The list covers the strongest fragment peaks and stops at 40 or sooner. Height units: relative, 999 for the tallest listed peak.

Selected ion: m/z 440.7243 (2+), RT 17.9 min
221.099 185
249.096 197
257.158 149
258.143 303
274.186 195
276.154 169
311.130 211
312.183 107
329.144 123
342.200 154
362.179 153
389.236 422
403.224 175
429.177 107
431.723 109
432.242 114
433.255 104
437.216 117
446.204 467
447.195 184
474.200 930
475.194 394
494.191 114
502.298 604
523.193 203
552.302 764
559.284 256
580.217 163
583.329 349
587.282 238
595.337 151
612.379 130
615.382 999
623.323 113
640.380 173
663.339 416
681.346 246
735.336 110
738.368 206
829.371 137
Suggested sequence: QAEYIEK
Conf.: 0.95
Other possibilities: none in contention
Modifications: none | Monoisotopic mass: 879.4338 Da | Error: +0.3 ppm | Neutral mass: 879.434 Da
Fragment annotation: 474.200: b4-H2O; 552.302: y4; 389.236: y3; 663.339: y5-H2O; 258.143: y2-H2O; 681.346: y5; 587.282: b5-H2O; 311.130: b3-H2O; 276.154: y2; 329.144: b3; 431.723: precursor-H2O²⁺

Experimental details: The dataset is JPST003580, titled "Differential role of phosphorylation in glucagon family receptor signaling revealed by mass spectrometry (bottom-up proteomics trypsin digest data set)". The specimen is from Homo sapiens. Experimental condition: strain: FreeStyle 293-F; material: cells; treatment: vehicle (DMSO); time: 10 min. Proteolysis was carried out with trypsin.